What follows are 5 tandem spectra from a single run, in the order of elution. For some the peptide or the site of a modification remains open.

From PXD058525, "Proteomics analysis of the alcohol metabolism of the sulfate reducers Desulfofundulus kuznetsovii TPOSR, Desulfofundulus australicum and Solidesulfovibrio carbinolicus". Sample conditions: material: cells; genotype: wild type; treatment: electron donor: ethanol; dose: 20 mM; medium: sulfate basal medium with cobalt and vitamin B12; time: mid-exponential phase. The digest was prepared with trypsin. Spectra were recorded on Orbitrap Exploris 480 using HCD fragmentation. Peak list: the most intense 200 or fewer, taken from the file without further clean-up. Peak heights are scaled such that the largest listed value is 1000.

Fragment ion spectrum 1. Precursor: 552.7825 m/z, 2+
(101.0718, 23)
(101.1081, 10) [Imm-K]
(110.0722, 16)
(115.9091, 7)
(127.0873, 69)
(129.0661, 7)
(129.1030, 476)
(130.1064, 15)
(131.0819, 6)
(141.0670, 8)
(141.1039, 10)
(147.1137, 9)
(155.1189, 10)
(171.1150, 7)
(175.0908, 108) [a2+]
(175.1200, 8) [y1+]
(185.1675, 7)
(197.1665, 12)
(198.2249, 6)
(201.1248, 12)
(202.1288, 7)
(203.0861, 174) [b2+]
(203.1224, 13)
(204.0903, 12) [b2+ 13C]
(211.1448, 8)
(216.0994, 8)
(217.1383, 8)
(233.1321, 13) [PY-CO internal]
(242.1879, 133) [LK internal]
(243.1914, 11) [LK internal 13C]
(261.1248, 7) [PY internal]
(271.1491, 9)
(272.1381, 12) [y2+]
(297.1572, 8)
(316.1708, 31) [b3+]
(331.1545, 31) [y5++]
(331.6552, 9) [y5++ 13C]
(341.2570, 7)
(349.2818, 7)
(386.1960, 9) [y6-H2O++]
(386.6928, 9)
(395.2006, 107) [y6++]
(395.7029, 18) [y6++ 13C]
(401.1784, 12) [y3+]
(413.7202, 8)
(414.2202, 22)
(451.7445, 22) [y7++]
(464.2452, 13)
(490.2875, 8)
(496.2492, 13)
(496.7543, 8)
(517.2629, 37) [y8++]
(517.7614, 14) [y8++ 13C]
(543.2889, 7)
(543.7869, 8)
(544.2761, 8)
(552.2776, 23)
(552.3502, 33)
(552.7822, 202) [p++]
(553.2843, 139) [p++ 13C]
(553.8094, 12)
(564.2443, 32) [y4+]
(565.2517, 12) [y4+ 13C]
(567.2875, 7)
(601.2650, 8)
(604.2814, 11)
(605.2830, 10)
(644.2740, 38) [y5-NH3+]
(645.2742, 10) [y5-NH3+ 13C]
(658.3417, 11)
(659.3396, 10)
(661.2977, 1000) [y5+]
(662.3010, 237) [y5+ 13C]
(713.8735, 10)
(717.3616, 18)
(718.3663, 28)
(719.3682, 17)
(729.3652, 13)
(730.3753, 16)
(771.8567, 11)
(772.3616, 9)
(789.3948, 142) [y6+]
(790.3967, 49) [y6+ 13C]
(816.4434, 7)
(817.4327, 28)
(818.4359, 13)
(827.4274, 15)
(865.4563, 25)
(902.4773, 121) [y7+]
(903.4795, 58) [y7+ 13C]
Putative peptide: AMLKPYED(-h2o)R
Probability: 0.85
Competing matches: none in contention
Modifications: dehydration on D8
Calculated monoisotopic mass: 1103.5434 Da
Explained intensity: 70%
Protein match: Adenylyl-sulfate reductase subunit alpha (aprA, A0A4P6HRV0)
Measured neutral mass: 1103.550 Da

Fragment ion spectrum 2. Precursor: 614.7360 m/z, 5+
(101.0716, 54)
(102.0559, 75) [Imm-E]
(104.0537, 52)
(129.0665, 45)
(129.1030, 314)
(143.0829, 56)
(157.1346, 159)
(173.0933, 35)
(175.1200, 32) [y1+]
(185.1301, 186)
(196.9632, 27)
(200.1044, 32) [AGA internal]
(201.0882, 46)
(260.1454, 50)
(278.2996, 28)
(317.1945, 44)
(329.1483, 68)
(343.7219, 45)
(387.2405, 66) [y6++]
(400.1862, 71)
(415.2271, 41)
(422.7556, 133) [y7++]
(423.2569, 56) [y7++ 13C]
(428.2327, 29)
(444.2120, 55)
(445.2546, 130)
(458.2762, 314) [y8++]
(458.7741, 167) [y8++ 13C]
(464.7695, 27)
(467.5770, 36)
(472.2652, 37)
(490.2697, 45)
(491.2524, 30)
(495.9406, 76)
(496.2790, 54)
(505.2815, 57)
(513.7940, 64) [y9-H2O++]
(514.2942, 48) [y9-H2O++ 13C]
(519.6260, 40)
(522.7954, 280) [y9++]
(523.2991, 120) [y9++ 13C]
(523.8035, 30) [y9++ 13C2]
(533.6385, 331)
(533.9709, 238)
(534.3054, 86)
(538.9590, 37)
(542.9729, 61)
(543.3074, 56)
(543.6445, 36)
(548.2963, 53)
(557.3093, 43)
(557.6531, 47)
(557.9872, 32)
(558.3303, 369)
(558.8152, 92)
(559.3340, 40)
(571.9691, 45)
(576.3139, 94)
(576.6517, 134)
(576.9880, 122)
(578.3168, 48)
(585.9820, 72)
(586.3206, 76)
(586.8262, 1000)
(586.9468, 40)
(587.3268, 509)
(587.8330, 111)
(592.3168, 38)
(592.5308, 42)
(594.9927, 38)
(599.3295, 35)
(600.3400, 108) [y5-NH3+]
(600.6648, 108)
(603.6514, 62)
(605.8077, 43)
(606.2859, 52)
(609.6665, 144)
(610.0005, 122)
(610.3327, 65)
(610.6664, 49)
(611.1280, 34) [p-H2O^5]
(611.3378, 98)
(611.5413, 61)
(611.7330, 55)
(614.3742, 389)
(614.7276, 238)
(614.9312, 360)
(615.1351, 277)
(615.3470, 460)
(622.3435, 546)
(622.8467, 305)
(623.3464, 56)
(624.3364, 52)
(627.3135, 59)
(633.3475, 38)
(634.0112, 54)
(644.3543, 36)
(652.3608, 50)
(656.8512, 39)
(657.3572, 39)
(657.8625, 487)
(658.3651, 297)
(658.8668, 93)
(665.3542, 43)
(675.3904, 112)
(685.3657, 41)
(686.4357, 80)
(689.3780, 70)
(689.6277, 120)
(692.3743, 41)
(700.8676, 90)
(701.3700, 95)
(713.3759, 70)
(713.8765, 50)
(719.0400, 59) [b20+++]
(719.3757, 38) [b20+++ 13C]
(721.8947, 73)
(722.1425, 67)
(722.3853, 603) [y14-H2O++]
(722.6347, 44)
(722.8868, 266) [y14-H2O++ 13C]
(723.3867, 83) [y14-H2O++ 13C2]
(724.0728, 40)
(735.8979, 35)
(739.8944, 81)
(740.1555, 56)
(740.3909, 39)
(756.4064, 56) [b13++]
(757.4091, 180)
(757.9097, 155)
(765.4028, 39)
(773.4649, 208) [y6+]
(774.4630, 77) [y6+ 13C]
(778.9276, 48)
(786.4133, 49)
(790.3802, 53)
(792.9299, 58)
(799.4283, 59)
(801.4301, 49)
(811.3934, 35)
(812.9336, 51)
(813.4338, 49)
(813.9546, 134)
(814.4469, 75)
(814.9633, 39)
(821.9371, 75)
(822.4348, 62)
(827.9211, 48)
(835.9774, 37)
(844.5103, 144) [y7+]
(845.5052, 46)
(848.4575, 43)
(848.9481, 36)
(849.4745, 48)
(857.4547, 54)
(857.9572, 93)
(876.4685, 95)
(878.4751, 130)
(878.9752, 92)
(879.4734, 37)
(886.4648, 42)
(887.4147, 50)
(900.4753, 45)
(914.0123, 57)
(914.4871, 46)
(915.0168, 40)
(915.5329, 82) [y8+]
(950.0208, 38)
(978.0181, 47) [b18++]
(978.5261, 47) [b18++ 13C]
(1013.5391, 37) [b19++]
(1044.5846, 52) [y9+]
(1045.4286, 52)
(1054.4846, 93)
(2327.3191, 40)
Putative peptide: GEYLLFLHADT(-h2o)RLPAGAFAEAARLLDTR
Probability: 0.20
Competing matches: GEYLLFLHAD(-h2o)TRLPAGAFAEAARLLDTR (0.15)
Positional isomers that this scan does not fully resolve.
Measured neutral mass: 3068.644 Da

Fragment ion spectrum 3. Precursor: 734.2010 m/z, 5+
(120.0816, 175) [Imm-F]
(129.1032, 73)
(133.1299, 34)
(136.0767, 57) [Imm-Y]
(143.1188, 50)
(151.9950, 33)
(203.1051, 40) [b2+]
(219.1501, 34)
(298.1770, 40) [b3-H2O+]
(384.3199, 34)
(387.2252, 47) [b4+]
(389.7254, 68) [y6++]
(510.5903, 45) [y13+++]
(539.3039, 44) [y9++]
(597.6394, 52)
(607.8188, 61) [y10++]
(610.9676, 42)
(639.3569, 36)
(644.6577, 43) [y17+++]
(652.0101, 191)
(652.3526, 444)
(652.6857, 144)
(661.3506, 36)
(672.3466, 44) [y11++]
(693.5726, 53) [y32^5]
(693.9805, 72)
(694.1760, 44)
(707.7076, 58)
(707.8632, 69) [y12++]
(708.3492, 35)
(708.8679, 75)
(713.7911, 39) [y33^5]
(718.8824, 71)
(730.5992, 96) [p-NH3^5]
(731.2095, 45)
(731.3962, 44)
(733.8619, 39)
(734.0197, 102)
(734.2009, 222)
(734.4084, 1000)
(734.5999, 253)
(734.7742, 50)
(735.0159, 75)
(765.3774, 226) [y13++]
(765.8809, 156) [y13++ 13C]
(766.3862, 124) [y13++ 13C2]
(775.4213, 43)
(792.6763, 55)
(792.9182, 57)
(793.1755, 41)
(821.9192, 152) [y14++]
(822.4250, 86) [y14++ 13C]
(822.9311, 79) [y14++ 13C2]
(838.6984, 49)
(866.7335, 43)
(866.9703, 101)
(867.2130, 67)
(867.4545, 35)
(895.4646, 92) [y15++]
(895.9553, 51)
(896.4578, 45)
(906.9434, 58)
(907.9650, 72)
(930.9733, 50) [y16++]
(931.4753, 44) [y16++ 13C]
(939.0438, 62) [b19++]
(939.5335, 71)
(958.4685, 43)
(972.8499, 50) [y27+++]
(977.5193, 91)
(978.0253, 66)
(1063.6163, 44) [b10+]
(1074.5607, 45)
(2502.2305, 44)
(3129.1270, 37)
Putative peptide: TTLALHIIAESQKLGGTAAFIDAEHALDVNYARR picked at isotope +1
Probability: 0.90
Competing matches: none in contention
Modifications: none
Calculated monoisotopic mass: 3664.9325 Da
Explained intensity: 32%
Protein match: Protein RecA (recA, A0A4P6HGW3)
Measured neutral mass: 3665.969 Da (M+1 peak)

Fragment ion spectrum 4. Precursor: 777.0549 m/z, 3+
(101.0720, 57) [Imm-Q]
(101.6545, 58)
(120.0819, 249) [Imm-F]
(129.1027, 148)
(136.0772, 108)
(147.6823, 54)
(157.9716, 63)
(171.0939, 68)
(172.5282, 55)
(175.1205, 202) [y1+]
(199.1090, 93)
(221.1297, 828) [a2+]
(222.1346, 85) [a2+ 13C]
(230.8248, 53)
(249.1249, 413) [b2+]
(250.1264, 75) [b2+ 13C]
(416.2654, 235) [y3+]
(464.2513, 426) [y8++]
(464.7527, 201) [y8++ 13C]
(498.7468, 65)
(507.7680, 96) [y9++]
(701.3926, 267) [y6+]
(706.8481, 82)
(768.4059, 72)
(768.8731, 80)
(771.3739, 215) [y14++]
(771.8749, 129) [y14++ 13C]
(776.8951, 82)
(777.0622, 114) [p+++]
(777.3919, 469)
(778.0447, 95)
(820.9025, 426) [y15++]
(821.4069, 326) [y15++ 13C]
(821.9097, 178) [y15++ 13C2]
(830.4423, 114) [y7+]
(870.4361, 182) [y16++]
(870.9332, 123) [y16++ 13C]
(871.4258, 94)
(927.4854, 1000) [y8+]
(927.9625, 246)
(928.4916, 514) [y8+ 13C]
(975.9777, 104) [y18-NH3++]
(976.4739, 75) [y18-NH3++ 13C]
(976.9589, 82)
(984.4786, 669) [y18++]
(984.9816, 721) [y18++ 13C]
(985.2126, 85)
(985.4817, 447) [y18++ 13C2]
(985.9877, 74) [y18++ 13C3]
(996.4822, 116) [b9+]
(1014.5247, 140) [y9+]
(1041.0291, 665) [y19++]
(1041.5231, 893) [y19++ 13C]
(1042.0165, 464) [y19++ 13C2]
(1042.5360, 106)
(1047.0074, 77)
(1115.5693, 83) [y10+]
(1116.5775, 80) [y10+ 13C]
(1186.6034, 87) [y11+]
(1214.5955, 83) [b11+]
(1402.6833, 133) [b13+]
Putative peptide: TFINNVVEGFATSPEGIDQLR with a sodium ion in place of a proton (+21.982 Da); the site is not settled
Probability: 0.90
Competing matches: none in contention
Protein match: Phosphoenolpyruvate synthase (C3Y92_12885, A0A4P6HLI7)
Measured neutral mass: 2328.143 Da

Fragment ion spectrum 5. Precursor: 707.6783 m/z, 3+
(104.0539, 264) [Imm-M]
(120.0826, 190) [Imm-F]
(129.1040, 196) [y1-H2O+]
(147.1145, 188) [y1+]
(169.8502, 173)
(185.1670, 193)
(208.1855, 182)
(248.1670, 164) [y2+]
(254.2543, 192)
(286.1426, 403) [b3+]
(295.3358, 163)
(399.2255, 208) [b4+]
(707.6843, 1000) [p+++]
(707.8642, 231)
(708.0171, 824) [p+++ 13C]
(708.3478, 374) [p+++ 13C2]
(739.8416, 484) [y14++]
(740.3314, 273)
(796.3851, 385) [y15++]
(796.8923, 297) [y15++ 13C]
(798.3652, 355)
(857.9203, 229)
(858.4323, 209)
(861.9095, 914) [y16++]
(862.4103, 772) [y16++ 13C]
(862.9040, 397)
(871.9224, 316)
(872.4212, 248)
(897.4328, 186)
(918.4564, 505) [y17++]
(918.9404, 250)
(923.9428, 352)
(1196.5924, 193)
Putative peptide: GDLIMIGIGGFSPLEGFMTK plus a calcium ion in place of two protons (+37.947 Da), site not determined
Probability: 0.40
Competing matches: none in contention
Measured neutral mass: 2120.013 Da